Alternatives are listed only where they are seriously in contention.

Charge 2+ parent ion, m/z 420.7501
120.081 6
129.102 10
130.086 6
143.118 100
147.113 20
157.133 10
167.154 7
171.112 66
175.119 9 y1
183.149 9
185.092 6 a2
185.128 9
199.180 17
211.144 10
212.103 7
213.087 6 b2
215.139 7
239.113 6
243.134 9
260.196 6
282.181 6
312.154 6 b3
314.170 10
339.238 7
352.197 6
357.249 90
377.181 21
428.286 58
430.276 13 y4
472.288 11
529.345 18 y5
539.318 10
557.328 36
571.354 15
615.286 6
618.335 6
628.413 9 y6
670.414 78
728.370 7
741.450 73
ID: DPVVAALR
Confidence: fairly high
PTMs: none | Elemental formula: C37H65N11O11 | Monoisotopic mass: 839.4865 Da | Precursor mass error: -1.0 ppm | Intensity explained: 8% | Source protein: Secreted protein (Rv1006, O05592) | Protein's organism: Mycobacterium tuberculosis | Precursor neutral mass: 839.486 Da

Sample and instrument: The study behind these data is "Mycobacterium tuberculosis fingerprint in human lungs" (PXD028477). Organisms in this study: Homo sapiens and Mycobacterium tuberculosis H37Rv. Sample conditions: material: exhaled breath condensate; extract: total protein, trypsin digest. Cleaved with trypsin. Instrument of acquisition: Q Exactive HF-X.